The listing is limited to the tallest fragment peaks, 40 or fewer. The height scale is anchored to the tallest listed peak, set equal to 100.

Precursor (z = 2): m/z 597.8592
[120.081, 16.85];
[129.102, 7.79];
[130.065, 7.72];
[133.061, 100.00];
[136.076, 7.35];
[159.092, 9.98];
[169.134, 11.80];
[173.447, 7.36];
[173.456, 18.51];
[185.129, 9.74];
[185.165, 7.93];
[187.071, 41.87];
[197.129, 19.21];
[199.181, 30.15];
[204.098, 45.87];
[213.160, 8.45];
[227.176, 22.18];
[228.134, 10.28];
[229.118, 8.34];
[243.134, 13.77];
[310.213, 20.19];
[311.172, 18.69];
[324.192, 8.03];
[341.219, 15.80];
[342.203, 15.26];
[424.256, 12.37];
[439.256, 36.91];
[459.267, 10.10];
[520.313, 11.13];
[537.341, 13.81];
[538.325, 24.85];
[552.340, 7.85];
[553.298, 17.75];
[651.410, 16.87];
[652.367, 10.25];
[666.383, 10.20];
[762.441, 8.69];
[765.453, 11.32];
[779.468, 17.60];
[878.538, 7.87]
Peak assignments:
133.061  y1
204.098  y2
227.176  b2
341.219  b3
537.341  b5
779.468  b7
878.538  b8
187.071  y2-NH3
324.192  b3-NH3
520.313  b5-NH3
762.441  b7-NH3
199.181  a2
169.134  internal-PV-CO
185.129  internal-LA
185.165  internal-VL-CO
197.129  internal-PV
213.160  internal-VL
228.134  internal-LN
229.118  internal-EV
243.134  internal-LE
310.213  internal-PVL
311.172  internal-NPV
342.203  internal-VLE
424.256  internal-LNPV
439.256  internal-PVLE
538.325  internal-PVLEV
651.410  internal-PVLEVL
Putative peptide: ILNPVLEVLAN
Confidence in the match: firm
Alternatives: -
Molecular formula: C55H95N13O16
Theoretical neutral mass: 1193.7020 Da
Matched intensity: 80%
Bond coverage: 7 of 10
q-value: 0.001
Termini: one end was not made by the enzyme

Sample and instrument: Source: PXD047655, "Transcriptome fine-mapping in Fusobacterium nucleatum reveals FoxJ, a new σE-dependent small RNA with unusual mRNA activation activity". The sample analysed here came from Fusobacterium nucleatum subsp. nucleatum ATCC 23726. Recorded for this sample: strain: ATCC 23726; material: cells; genome: NZ_CP028109.1. The proteins had been digested by trypsin. Fragment spectra were generated by HCD and measured on Orbitrap Fusion.